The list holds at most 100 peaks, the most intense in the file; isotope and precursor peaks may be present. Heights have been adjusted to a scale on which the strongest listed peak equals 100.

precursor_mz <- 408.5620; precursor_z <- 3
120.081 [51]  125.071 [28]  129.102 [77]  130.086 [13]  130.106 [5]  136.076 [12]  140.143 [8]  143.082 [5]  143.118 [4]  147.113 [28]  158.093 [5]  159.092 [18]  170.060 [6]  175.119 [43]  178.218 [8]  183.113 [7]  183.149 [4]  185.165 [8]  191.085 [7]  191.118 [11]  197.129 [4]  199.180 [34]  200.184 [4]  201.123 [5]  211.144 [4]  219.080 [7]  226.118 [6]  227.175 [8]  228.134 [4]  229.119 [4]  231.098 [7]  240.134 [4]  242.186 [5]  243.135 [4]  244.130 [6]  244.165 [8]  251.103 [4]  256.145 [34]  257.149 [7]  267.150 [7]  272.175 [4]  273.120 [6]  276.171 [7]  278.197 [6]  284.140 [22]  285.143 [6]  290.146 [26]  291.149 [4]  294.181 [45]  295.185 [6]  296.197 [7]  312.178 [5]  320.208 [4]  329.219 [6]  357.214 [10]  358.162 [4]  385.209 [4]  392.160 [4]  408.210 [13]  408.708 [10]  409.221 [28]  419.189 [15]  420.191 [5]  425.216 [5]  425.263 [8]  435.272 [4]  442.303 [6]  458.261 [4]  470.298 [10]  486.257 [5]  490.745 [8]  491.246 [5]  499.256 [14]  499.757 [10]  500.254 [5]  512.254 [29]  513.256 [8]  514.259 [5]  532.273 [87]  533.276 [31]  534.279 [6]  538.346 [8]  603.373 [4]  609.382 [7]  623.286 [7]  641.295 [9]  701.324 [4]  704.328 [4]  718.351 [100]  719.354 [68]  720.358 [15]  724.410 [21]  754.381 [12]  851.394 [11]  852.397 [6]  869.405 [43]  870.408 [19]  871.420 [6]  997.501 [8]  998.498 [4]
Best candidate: LIKDLESMFK
Posterior probability: 99%
Next best: nothing close
Theoretical neutral mass: 1222.6631 Da | Precursor mass error: +0.8 ppm | Share of listed intensity explained: 38% | Backbone bonds with an ion: 7 of 9 | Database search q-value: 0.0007 | Protein's organism: Homo sapiens | Measured neutral mass: 1222.664 Da | Residues the ladder does not order: S7-M8
Labelled peaks: 120.081: immonium F | 129.102: y1-H2O+ | 130.086: y1-NH3+ | 130.106: y1-H2O+ isotope | 147.113: y1+ | 199.180: a2+ | 200.184: a2+ isotope | 227.175: b2+ | 276.171: y2-H2O+ | 294.181: y2+ | 295.185: y2+ isotope | 357.214: int. IKD | 358.162: int. DLE | 442.303: a4+ | 470.298: b4+ | 486.257: int. KDLE | 490.745: y8-NH3++ | 491.246: y8-NH3++ isotope | 499.256: y8++ | 499.757: y8++ isotope | 500.254: y8++ 2nd isotope | 512.254: y4+ | 513.256: y4+ isotope | 514.259: y4+ 2nd isotope | 623.286: y5-H2O+ | 641.295: y5+ | 754.381: y6+ | 851.394: y7-H2O+ | 852.397: y7-H2O+ isotope | 869.405: y7+ | 870.408: y7+ isotope | 997.501: y8+ | 998.498: y8+ isotope

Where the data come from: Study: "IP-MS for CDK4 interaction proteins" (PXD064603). Source organism: Homo sapiens. Experimental condition: strain: HEK-293T; material: cells; genotype: Flag-CDK4 overexpression; treatment: anti-Flag immunoprecipitation; time: 48 h after transfection; extract: Flag M2-agarose pull-down, SDS-PAGE. Proteins were subjected to digestion with trypsin. Spectra were recorded on Orbitrap Fusion Lumos using HCD fragmentation.